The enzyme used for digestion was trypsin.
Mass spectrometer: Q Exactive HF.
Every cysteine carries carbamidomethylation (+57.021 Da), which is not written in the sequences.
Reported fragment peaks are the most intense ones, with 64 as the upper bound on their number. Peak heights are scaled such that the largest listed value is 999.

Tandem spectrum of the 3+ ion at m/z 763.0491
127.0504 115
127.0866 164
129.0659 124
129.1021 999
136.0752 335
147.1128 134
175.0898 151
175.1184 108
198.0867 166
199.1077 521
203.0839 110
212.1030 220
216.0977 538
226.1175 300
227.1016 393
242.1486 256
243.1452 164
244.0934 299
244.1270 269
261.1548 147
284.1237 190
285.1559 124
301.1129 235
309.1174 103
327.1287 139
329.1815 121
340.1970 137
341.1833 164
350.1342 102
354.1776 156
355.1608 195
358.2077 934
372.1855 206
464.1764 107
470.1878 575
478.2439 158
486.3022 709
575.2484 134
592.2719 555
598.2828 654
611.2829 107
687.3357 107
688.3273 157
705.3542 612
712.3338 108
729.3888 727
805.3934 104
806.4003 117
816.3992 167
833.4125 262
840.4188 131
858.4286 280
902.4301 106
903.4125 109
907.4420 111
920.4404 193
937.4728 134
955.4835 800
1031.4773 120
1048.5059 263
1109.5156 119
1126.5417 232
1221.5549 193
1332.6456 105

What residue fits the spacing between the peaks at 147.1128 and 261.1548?
The difference is 114.0420, which corresponds to asparagine (N), residue mass 114.0429.

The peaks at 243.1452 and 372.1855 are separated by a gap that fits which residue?
The step is 129.0403; glutamate (E) has residue mass 129.0426 and matches it.

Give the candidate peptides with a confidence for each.
KNEGYLQSQLGNPEGADKPNK
Conf.: near certain, 99%

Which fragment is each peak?
147.11  y1 +K
261.15  y2 +N
358.21  y3 +P
486.30  y4 +K
729.39  y7 +GAD
858.43  y8 +E
955.48  y9 +P
478.24  y9++
1126.54  y11 +GN
243.15  b2 +KN
372.19  b3 +E
592.27  b5 +GY
705.35  b6 +L
833.41  b7 +Q
920.44  b8 +S
1048.51  b9 +Q
1332.65  b12 +LGN
129.10  y1-H2O
244.13  y2-NH3
340.20  y3-H2O
341.18  y3-NH3
840.42  y8-H2O
937.47  y9-H2O
1109.52  y11-NH3
226.12  b2-NH3
354.18  b3-H2O
355.16  b3-NH3
575.25  b5-NH3
687.34  b6-H2O
688.33  b6-NH3
902.43  b8-H2O
903.41  b8-NH3
1031.48  b9-NH3
129.07  internal GA
198.09  internal QS-H2O
199.11  internal PE-CO
212.10  internal NP
216.10  internal QS
227.10  internal PE
242.15  internal LQ
244.09  internal NE
284.12  internal PEG
285.16  internal LGN
301.11  internal NEG
329.18  internal LQS
350.13  internal EGY
464.18  internal NEGY
470.19  internal PEGAD
598.28  internal PEGADK
136.08  Y immonium

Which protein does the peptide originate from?
Fructose-bisphosphate aldolase (fbaA, B4EUH9, Proteus mirabilis), residues 306 to 326.

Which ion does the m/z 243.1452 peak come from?
What appears at m/z 243.1452 is b2, namely the first 2 residues (KN), charge 1+.

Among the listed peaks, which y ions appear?
y1, y2, y3, y4, y7, y8, y9 and y11.

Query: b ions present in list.
b2, b3, b5, b6, b7, b8, b9 and b12.